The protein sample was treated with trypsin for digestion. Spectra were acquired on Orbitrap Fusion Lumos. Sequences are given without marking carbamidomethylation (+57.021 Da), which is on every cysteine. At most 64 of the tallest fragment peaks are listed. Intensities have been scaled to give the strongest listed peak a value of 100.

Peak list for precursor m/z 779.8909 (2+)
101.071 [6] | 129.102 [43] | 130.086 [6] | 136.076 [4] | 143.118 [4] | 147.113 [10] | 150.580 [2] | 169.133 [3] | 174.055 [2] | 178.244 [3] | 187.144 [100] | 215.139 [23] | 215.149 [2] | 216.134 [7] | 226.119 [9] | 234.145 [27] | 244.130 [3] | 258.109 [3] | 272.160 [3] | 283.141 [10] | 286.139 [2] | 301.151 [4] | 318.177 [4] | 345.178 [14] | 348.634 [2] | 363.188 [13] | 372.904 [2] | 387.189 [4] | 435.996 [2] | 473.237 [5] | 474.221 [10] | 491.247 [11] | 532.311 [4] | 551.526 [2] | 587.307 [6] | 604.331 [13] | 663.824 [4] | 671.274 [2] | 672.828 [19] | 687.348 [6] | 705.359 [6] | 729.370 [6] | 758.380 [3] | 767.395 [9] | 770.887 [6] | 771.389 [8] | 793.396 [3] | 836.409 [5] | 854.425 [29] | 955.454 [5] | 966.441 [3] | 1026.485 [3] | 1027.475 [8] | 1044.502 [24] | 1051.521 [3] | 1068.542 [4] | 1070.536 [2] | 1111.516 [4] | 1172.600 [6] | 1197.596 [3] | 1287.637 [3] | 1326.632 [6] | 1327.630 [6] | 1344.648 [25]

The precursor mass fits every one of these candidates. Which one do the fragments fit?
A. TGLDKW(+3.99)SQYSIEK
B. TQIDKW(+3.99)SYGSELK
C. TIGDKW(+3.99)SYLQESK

Answer: C
Ion types: b and y; matched: 10 for A, 3 for B and 18 for C.

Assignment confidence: fairly confident
Ions assigned: 147.113 (y1 +K) | 234.145 (y2 +S) | 363.188 (y3 +E) | 491.247 (y4 +Q) | 604.331 (y5 +L) | 767.395 (y6 +Y) | 854.425 (y7 +S) | 1044.502 (y8 +W(+3.99)) | 1172.600 (y9 +K) | 1344.648 (y11 +GD) | 672.828 (y11++) | 729.370 (y12++ +I) | 215.139 (b2 +TI) | 272.160 (b3 +G) | 387.189 (b4 +D) | 705.359 (b6 +KW(+3.99)) | 955.454 (b8 +SY) | 1068.542 (b9 +L) | 129.102 (y1-H2O) | 130.086 (y1-NH3) | 216.134 (y2-H2O) | 345.178 (y3-H2O) | 473.237 (y4-H2O) | 474.221 (y4-NH3) | 587.307 (y5-NH3) | 836.409 (y7-H2O) | 1026.485 (y8-H2O) | 1027.475 (y8-NH3) | 1326.632 (y11-H2O) | 1327.630 (y11-NH3) | 663.824 (y11-H2O++) | 687.348 (b6-H2O) | 1051.521 (b9-NH3) | 187.144 (a2) | 770.887 (p-H2O++) | 244.130 (internal DK) | 258.109 (internal QE) | 286.139 (internal IGD) | 301.151 (internal GDK) | 101.071 (immonium Q) | 136.076 (immonium Y) | 771.389 (p-H2O++ isotope)